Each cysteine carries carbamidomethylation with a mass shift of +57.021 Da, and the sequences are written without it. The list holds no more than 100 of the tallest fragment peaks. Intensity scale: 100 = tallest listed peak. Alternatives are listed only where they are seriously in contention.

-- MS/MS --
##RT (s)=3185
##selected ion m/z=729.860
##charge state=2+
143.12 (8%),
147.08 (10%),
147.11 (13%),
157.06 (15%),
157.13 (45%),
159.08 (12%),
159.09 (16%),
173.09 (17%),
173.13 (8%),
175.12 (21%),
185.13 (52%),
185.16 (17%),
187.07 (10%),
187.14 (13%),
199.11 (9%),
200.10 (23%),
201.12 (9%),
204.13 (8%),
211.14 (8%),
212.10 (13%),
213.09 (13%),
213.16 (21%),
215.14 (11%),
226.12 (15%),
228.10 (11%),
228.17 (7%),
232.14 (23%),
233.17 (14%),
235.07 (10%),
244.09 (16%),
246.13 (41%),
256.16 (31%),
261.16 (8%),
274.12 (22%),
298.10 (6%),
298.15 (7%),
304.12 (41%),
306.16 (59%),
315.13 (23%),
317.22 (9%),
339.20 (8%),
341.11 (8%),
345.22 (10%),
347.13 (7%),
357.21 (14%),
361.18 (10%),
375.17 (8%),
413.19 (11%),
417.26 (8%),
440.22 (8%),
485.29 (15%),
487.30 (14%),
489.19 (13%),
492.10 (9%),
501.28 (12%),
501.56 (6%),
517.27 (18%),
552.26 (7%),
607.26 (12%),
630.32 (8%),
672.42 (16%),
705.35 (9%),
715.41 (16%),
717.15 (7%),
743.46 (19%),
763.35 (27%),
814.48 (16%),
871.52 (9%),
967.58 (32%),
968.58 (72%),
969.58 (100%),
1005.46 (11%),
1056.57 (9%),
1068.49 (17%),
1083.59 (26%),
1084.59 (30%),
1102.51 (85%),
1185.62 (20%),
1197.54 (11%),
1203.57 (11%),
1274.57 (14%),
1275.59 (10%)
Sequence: AIATPNQGVWDMR
Estimated confidence: confident, 99%
Runners-up: n/a
Mods: none; Theoretical neutral mass: 1457.7085 Da; Intensity explained: 28%; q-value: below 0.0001; From protein: Protein argonaute-1 (AGO1, A0AAA9T6L5); Organism: Bos taurus
Fragment assignments:
157.13  a2
159.09  Imm-W
175.12  y1
185.13  b2
228.17  a3
256.16  b3
306.16  y2
339.20  b4-H2O
357.21  b4
607.26  y4
763.35  y6
1005.46  y8
1102.51  y9
1203.57  y10
1274.57  y11

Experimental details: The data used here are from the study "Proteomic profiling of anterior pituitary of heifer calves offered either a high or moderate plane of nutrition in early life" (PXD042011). The origin of the sample is Bos taurus. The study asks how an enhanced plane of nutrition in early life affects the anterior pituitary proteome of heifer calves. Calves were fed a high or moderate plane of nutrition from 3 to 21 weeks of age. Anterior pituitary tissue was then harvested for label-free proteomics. Digestion protease: trypsin. Which instrument and fragmentation? Q Exactive HF and HCD.